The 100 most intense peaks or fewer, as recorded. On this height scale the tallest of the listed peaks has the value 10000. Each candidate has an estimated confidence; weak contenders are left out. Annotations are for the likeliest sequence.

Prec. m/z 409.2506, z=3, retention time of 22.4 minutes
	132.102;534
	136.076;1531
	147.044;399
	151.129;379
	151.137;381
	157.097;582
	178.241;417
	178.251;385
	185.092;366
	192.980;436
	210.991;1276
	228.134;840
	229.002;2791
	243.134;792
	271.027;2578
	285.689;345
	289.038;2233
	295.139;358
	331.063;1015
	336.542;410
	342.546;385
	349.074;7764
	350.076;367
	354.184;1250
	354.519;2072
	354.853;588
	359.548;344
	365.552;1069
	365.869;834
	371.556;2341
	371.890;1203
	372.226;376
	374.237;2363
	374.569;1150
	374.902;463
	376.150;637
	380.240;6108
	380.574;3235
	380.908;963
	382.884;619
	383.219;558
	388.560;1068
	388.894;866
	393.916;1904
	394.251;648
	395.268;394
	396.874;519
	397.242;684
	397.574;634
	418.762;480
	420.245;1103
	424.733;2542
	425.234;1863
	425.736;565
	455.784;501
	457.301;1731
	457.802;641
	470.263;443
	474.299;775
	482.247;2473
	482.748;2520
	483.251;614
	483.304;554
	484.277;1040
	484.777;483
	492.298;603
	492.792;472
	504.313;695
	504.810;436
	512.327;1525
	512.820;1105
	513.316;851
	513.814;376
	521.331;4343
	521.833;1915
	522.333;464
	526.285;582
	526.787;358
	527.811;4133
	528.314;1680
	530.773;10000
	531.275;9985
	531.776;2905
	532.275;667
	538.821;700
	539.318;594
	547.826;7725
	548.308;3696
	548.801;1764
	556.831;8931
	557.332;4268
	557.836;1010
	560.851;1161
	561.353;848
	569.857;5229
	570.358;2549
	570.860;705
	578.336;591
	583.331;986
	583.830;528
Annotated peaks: 132.102 = y1, 157.097 = a2, 185.092 = b2, 243.134 = y2-H2O, 295.139 = b3-H2O, 380.240 = y9(3+), 380.574 = y9(3+) iso1, 380.908 = y9(3+) iso2, 457.301 = y7(2+), 457.802 = y7(2+) iso1, 474.299 = b8-H2O(2+), 483.304 = b8(2+), 512.327 = y8-H2O(2+), 512.820 = y8-NH3(2+), 521.331 = y8(2+), 521.833 = y8(2+) iso1, 522.333 = y8(2+) iso2, 538.821 = b9-H2O(2+), 539.318 = b9-H2O(2+) iso1, 547.826 = b9(2+), 560.851 = y9-H2O(2+), 561.353 = y9-H2O(2+) iso1, 569.857 = y9(2+), 570.358 = y9(2+) iso1, 570.860 = y9(2+) iso2
Likeliest peptide: SPQVRRKLEL (0.99)
Mods: none; Calculated monoisotopic mass: 1224.7303 Da; Error: -0.2 ppm; Intensity explained: 28%; Backbone bonds with an ion: 5 of 9; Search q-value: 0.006; From protein: HAUS augmin-like complex subunit 5 (HAUS5, O94927); Precursor neutral mass: 1224.730 Da; Residues the ladder does not order: V4-L8

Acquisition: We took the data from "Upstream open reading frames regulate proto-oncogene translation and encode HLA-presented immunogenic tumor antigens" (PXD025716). Organism of origin: Homo sapiens. Note that the peptides were measured with no protease digestion. Peptides were fragmented with CID.